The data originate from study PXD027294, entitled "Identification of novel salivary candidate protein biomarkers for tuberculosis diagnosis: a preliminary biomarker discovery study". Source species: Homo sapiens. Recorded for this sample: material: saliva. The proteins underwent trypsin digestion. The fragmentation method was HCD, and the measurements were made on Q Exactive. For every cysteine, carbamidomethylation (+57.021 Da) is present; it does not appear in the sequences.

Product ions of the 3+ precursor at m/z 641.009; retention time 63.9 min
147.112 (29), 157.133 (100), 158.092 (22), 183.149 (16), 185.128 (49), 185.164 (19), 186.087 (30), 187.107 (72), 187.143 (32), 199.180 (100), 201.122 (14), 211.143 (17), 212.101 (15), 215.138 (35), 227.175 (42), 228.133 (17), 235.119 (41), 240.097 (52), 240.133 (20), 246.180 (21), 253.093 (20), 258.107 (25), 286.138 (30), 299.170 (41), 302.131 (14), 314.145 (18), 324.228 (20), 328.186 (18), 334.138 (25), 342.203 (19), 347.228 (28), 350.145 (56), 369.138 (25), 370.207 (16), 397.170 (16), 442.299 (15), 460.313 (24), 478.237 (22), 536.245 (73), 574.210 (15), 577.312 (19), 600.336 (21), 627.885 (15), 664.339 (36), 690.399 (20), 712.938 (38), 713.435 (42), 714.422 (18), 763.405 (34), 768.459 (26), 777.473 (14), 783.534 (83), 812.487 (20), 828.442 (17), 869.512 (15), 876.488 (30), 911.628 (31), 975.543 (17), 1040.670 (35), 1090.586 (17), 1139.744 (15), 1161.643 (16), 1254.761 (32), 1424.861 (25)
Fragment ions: 187.11 -> y_2+, 199.18 -> a_2+, 227.18 -> b_2+, 286.14 -> int(ADV), 302.13 -> y_3+, 328.19 -> int(DVI), 334.14 -> int(FAD), 350.15 -> int(PHD), 478.24 -> int(KPHD), 536.25 -> y_5+, 664.34 -> y_6+, 763.41 -> y_7+, 876.49 -> y_8+, 1090.59 -> y_10+
ID: LLEQEFADVIVKPHDPA
How sure: near certain, 99%
Lower-ranked matches: none
Modified residues: none
Elemental formula: C88H137N21O27
Calculated monoisotopic mass: 1919.9993 Da
Share of listed intensity explained: 30%
Bond coverage: 8 of 16
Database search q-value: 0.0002
Observed mass: 1920.005 Da